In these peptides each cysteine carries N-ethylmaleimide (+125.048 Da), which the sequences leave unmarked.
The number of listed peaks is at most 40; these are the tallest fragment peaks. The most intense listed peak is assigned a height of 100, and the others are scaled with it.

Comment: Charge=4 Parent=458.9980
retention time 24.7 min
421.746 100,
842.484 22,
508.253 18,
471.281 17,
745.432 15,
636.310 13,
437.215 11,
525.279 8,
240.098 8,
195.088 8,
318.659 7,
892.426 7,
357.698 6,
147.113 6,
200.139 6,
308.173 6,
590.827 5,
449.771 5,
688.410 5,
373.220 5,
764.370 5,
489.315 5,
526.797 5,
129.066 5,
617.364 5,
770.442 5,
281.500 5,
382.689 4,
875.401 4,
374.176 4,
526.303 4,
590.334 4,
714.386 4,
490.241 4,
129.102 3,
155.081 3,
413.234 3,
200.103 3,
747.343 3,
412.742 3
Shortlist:
#1 GHLEAQQQVPGAQSVRK (confident)
Modifications: none; Formula: C77H129N27O25; Precursor mass error: -1.3 ppm; Backbone bonds with an ion: 12 of 16; Neutral mass: 1831.963 Da
Peak annotations:
internal-GA 129.066
y1-H2O 129.102
y1 147.113
internal-PG 155.081
b2 195.088
internal-AQ 200.103
y8³⁺ 281.500
b3 308.173
b6²⁺ 318.659
y7²⁺ 373.220
b7-NH3²⁺ 374.176
b7²⁺ 382.689
y8-H2O²⁺ 412.742
y8-NH3²⁺ 413.234
y8²⁺ 421.746
b4 437.215
y9²⁺ 471.281
y4 489.315
b5-H2O 490.241
b5 508.253
y10-H2O²⁺ 526.303
y10-NH3²⁺ 526.797
y11-H2O²⁺ 590.334
y11-NH3²⁺ 590.827
b6 636.310
y6 688.410
y7 745.432
b7-NH3 747.343
b7 764.370
y8 842.484
b8-NH3 875.401
b8 892.426

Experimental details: Species in the dataset: Yarrowia lipolytica and Rhodotorula toruloides. The peptides come from proteins digested with trypsin. Peptide fragmentation: HCD.